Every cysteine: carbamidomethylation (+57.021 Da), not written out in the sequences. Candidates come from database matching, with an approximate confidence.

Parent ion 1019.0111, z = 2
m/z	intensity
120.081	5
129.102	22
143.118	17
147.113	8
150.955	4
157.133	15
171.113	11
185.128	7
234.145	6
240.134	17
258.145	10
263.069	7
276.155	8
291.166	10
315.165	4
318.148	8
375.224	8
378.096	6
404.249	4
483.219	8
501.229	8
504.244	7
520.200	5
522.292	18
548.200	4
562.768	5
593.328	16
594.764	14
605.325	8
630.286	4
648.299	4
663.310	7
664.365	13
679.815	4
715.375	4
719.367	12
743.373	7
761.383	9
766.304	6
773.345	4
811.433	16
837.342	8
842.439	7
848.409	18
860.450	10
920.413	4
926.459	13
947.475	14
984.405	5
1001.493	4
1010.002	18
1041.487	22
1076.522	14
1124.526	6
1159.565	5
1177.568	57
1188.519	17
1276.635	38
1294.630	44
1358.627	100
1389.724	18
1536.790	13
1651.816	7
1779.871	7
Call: Q[+0.9840]KGADFLVTEVENGGSLGSK (98%)
Modifications: deamidation on Q1
Chemical formula: C87H141N23O33
Calculated mass: 2036.0062 Da
Error: +0.7 ppm
Matched intensity: 50%
From protein: Pyruvate kinase PKM (PKM, P14618)
Organism: Homo sapiens
Order not fixed by the main ion series: Q1-K2, G14-S16
Ion assignments:
120.081	5	Imm-F
129.102	22	y1-18
143.118	17	internal LG-28
147.113	8	y1
150.955	4	none
157.133	15	none
171.113	11	internal LG
185.128	7	none
234.145	6	y2
240.134	17	b2-18
258.145	10	b2
263.069	7	none
276.155	8	none
291.166	10	y3
315.165	4	b3
318.148	8	none
375.224	8	none
378.096	6	none
404.249	4	y4
483.219	8	b5-18
501.229	8	b5
504.244	7	none
520.200	5	none
522.292	18	none
548.200	4	none
562.768	5	none
593.328	16	none
594.764	14	none
605.325	8	y7
630.286	4	b6-18
648.299	4	b6
663.310	7	none
664.365	13	none
679.815	4	none
715.375	4	none
719.367	12	y8
743.373	7	b7-18
761.383	9	b7
766.304	6	none
773.345	4	none
811.433	16	none
837.342	8	none
842.439	7	b8-18
848.409	18	y9
860.450	10	b8
920.413	4	none
926.459	13	none
947.475	14	y10
984.405	5	none
1001.493	4	none
1010.002	18	parent-18^2
1041.487	22	none
1076.522	14	y11
1124.526	6	none
1159.565	5	y12-18
1177.568	57	y12
1188.519	17	none
1276.635	38	y13
1294.630	44	none
1358.627	100	none
1389.724	18	y14
1536.790	13	y15
1651.816	7	y16
1779.871	7	y18

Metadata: The origin of the sample is Homo sapiens. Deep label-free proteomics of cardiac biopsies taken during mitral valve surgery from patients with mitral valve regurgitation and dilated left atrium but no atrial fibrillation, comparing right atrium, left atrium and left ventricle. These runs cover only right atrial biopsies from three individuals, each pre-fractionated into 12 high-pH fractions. Conditions of this sample: material: right atrium biopsy; clinical group: mitral valve regurgitation; fraction: 2. The peptides come from proteins digested with trypsin. Mass spectrometer: Q Exactive. Fragmentation method: HCD.